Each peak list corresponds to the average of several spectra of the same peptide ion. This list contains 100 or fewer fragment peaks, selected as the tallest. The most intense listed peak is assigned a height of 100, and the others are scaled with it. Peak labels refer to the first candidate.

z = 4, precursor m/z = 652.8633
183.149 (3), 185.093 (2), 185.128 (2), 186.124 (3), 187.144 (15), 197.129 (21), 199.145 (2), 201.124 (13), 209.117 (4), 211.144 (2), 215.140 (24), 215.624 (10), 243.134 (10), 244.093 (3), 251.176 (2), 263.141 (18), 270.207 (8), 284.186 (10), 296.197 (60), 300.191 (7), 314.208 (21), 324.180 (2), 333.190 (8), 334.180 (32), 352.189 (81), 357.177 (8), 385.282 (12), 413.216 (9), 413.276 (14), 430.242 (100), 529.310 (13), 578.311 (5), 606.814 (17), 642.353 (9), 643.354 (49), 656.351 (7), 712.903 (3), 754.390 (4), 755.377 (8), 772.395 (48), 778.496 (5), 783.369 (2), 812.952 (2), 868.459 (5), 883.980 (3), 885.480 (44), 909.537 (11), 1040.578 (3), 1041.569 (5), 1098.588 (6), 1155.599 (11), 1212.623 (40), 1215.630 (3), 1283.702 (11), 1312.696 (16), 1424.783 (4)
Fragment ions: internal PI-CO (183.149), internal PS (185.093), a2 (187.144), b2-H2O (197.129), internal VV (199.145), internal TV (201.124), internal PI (211.144), b2 (215.140), y4++ (215.624), internal LE (243.134), internal EN (244.093), b3-H2O (296.197), internal TVV (300.191), b3 (314.208), y3 (333.190), internal LEN (357.177), a4 (385.282), y4-NH3 (413.216), b4 (413.276), y4 (430.242), y5 (529.310), y6 (643.354), y7-H2O (754.390), y7-NH3 (755.377), y7 (772.395), b16++ (812.952), y8-NH3 (868.459), y8 (885.480), b20++ (1040.578), y10 (1041.569), y21++ (1098.588)
Proposed peptide: ITVVPILRAGLGMMDGVLENVPSAR
Posterior probability: 90%
Modifications: none
Formula: C114H198N32O33S2
Calculated mass: 2607.4240 Da
Share of listed intensity explained: 63%
Protein: Uracil phosphoribosyltransferase (upp, P0A8F0)
Protein positions: 71-95

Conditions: Origin (species): Escherichia coli. MS/MS fragmentation: HCD.